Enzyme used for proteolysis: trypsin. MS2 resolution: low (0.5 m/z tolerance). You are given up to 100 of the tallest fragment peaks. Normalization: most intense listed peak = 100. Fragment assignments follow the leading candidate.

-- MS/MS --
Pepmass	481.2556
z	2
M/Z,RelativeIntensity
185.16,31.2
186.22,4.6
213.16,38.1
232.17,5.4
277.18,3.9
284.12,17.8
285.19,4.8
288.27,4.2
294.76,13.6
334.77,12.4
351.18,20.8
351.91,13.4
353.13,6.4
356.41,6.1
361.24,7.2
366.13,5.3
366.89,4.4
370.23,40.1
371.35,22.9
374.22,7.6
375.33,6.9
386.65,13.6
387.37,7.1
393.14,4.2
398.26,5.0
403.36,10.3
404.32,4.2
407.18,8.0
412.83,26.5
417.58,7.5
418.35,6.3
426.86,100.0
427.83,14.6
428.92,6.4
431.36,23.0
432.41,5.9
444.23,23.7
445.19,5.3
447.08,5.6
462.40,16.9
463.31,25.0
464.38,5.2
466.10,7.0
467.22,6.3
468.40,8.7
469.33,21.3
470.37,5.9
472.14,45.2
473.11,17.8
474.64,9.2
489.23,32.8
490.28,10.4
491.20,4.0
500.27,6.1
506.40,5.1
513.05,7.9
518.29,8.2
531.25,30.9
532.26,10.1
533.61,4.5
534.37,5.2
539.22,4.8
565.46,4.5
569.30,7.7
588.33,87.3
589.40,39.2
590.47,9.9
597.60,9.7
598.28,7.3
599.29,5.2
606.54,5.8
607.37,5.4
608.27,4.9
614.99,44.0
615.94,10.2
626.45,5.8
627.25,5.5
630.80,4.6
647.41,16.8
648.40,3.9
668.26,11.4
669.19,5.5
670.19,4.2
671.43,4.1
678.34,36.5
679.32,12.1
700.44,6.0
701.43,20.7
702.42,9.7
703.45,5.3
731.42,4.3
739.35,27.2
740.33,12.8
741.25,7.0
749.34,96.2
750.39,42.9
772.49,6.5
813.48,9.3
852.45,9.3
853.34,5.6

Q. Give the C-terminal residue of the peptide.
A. R, arginine.

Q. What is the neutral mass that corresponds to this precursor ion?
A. That works out to 960.497 Da: (m/z − 1.00728) × 2.

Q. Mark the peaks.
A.
y2 232.17
y4 444.23
y5 531.25
y6 678.34
y7 749.34
b2 213.16
b3 284.12
b4 431.36
b5 518.29
y7-H2O 731.42
b5-H2O 500.27
a2 185.16
p-H2O++ 472.14
b4 iso1 432.41
y4 iso1 445.19
y5 iso1 532.26
y6 iso1 679.32
y7 iso1 750.39

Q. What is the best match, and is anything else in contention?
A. VLAFSPDGR (prob. 99%)